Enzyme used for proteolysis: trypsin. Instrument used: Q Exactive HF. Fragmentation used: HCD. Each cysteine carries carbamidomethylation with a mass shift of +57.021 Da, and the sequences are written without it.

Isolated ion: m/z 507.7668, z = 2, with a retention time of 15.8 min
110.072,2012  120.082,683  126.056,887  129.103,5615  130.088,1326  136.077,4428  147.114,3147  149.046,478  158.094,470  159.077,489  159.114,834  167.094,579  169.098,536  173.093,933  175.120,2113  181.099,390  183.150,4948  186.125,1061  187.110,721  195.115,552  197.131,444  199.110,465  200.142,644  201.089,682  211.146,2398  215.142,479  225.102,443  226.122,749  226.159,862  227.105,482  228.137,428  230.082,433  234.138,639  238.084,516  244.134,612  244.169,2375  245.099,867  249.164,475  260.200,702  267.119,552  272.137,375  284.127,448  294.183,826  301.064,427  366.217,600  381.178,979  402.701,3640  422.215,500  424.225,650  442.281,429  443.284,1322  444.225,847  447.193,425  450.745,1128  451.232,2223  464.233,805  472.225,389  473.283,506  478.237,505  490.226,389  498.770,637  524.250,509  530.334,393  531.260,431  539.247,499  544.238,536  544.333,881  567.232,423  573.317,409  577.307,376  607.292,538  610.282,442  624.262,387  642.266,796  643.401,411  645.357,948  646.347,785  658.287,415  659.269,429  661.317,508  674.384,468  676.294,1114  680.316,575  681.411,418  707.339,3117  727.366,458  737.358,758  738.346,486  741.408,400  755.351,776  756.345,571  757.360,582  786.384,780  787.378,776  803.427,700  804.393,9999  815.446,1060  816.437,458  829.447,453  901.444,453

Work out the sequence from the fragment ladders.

Neutral mass 1013.519 Da (precursor m/z 507.7668, 2+).

With water plus a proton (19.018) as the starting point, the y ladder from the C-terminus reads:
y1 147.114: +128.096 = K
y3 424.225: +277.111 = a gap that fits N + Y (order open)
y4 539.247: +115.022 = D
y5 610.282: +71.035 = A
y6 707.339: +97.057 = P
y7 804.393: +97.054 = P
y8 901.444: +97.051 = P
The last y ion falls 113.08 short of MH+, which corresponds to L/I

These singly charged ions give only part of the sequence: LPPPAD[277.111]K. L = Leu or Ile.

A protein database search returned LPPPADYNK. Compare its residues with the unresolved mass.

277.111 Da is YN, whose residues add up to 277.106.
Whole peptide: calculated 1013.518 Da, measured 1013.519.

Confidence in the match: almost certain
Ion assignments:
m/z 804.393: y7
m/z 129.103: y1-H2O
m/z 183.150: a2
m/z 136.077: immonium Y
m/z 402.701: y7^2
m/z 147.114: y1
m/z 707.339: y6
m/z 211.146: b2
m/z 451.232: y8^2
m/z 130.088: y1-NH3
m/z 381.178: int(PPAD)
m/z 786.384: y7-H2O
m/z 787.378: y7-NH3
m/z 424.225: y3
m/z 498.770: parent-H2O^2
m/z 244.134: y2-NH3
m/z 539.247: y4
m/z 901.444: y8
m/z 284.127: int(PAD)
m/z 610.282: y5
m/z 447.193: int(PADY)
m/z 658.287: int(PPADYN)
m/z 573.317: b6-H2O